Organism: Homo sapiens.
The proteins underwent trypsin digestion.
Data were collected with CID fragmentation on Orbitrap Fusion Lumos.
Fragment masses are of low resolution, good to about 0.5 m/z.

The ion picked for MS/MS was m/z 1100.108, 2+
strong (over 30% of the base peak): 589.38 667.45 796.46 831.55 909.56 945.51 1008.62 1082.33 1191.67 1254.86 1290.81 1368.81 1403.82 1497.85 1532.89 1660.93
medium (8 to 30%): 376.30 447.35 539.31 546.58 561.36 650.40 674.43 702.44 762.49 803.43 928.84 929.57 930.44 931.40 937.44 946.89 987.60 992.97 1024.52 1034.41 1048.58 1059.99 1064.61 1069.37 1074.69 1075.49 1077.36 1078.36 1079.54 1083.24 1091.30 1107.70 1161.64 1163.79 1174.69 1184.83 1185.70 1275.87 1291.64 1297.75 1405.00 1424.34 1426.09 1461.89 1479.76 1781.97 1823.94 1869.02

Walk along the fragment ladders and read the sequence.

Precursor: m/z 1100.108; charge: 2+; neutral mass: 2198.201 Da.

The y ladder begins at 19.018 (water plus a proton) and is read from the C-terminus:
y1 376.30: +357.28 = K(+229.16)
y2 539.31: +163.01 = Y
y3 667.45: +128.14 = Q
y4 796.46: +129.01 = E
y5 909.56: +113.10 = L/I
y6 1008.62: +99.06 = V
y7 1107.70: +99.08 = V
y8 1254.86: +147.16 = F
y9 1368.81: +113.95 = N
y10 1497.85: +129.04 = E
y(n) 1781.97: +284.12 = maybe F + H, or H + M(+15.99), or Q + R; order not shown
y(n) 1869.02: +87.05 = S
Subtracting the last y ion from MH+: 330.19 = T with the terminal +229.16

b ladder from the N-terminus, baseline proton = 1.007:
b(n) 589.38: +588.37 = a gap (residues unknown)
b(n) 702.44: +113.06 = L/I
b(n) 831.55: +129.11 = E
b(n) 945.51: +113.96 = N
b(n) 1191.67: +246.16 = maybe D + M, or F + V, or M(+15.99) + V; order not shown
b(n) 1290.81: +99.14 = V
b(n) 1403.82: +113.01 = L/I
b(n) 1532.89: +129.07 = E
b(n) 1660.93: +128.04 = Q
b(n) 1823.94: +163.01 = Y
What is left from the last b ion to MH+ less water: 357.26 = K(+229.16)

Given the precursor mass, the b ion at 589.38 and the y ion at 1781.97 break bonds that are 171.13 apart: maybe G + N; order not shown

Putting the steps together: [TMT6plex]-TS(171.13 Da)LENFVVLEQYK[TMT6plex]. This is not a full sequence. L is written for L/I.

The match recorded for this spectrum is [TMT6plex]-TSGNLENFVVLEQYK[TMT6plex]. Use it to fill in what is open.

171.13 = GN (calculated 171.064)
Its calculated mass is 2198.199 Da, and the precursor gives 2198.201.

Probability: 0.99
Peak annotations:
- 376.30: y1
- 539.31: y2
- 667.45: y3
- 796.46: y4
- 909.56: y5
- 1008.62: y6
- 1107.70: y7
- 1254.86: y8
- 1368.81: y9
- 1497.85: y10
- 1781.97: y13
- 1869.02: y14
- 589.38: b4
- 702.44: b5
- 831.55: b6
- 945.51: b7
- 1191.67: b9
- 1290.81: b10
- 1403.82: b11
- 1532.89: b12
- 1660.93: b13
- 1823.94: b14
- 650.40: y3-NH3
- 1479.76: y10-H2O
- 1174.69: b9-NH3
- 447.35: a3
- 561.36: a4
- 674.43: a5
- 803.43: a6
- 1064.61: a8
- 1091.30: precursor-H2O²⁺
- 1291.64: b10 iso1
- 1405.00: b11 iso1